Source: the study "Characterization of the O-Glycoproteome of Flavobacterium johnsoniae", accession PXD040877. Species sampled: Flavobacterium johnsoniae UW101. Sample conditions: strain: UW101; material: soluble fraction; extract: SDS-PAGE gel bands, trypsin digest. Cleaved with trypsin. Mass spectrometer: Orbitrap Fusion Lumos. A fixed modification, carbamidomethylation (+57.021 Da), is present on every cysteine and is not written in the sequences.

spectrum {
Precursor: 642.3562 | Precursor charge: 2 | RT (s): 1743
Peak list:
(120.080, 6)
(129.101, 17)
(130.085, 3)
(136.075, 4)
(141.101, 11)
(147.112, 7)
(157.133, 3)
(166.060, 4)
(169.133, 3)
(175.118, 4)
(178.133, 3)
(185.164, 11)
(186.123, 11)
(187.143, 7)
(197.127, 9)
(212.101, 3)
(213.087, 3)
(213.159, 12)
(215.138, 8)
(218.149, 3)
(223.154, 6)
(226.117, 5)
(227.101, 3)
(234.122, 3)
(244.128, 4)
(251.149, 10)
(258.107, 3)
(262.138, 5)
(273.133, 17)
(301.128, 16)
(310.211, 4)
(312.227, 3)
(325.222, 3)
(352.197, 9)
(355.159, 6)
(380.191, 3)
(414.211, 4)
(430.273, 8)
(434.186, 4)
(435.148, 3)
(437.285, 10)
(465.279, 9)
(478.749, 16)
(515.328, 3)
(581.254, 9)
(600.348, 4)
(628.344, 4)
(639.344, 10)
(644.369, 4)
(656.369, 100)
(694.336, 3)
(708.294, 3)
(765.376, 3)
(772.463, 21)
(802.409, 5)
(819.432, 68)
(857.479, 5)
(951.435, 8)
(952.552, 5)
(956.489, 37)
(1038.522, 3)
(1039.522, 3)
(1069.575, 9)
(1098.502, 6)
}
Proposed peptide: ITIHYPEQVR(+28.03)
Match confidence: likely, 70%
Other candidates: other [unlikely, 30%]
Observed mass: 1282.698 Da
Matched peaks:
- y_3, 430.27
- y_5, 656.37
- y_6, 819.43
- y_7, 956.49
- y_7++, 478.75
- y_8, 1069.58
- b_2, 215.14
- b_4, 465.28
- b_5, 628.34
- y_1-NH3, 186.12
- y_5-NH3, 639.34
- y_6-NH3, 802.41
- b_2-H2O, 197.13
- b_3-H2O, 310.21
- a_2, 187.14
- a_4, 437.29
- a_5, 600.35
- internal IH-CO, 223.15
- internal PE, 227.10
- internal IH, 251.15
- internal EQ, 258.11
- internal HY-CO, 273.13
- internal HY, 301.13
- internal TIH, 352.20
- internal PEQ, 355.16
- internal IHY, 414.21
- Y immonium, 136.08